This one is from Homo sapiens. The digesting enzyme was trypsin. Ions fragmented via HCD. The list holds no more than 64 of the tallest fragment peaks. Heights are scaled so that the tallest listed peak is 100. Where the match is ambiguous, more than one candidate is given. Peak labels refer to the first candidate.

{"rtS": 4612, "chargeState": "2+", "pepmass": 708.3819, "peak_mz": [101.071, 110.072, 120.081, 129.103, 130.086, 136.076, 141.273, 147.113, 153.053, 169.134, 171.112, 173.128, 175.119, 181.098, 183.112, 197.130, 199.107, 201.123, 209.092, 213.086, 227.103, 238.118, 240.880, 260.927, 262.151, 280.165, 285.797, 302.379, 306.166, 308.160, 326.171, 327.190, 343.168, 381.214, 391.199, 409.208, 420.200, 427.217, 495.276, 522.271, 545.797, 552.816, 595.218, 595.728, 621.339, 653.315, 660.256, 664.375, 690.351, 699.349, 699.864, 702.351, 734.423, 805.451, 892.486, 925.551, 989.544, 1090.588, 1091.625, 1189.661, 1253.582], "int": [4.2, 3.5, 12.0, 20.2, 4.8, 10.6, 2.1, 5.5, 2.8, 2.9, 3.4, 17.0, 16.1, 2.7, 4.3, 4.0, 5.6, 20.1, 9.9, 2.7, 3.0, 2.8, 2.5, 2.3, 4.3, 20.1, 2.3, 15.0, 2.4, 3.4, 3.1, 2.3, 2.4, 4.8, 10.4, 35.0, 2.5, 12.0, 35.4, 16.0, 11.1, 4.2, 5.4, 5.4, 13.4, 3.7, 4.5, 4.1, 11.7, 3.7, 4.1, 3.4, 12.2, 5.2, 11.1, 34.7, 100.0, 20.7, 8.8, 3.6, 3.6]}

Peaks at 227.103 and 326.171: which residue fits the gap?
The residue mass of valine (V) is 99.068, which matches the gap of 99.068.

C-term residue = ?
The residue is arginine (R).

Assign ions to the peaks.
y1	175.12
y2	262.15
y4	522.27
y5	621.34
y6	734.42
y8	892.49
y9	989.54
y9^2	495.28
y10	1090.59
y10^2	545.80
y11	1189.66
b2	227.10
b3	326.17
b4	427.22
y9-CH4SO	925.55
b2-H2O	209.09
b3-H2O	308.16
b4-H2O	409.21
a2	199.11
parent-NH3^2	699.86
internal PV-CO	169.13
internal VT-CO	173.13
internal VT-H2O	183.11
internal PV	197.13
internal VT	201.12

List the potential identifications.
{"EPVTPSALVLM[Oxidation]SR": "99%"}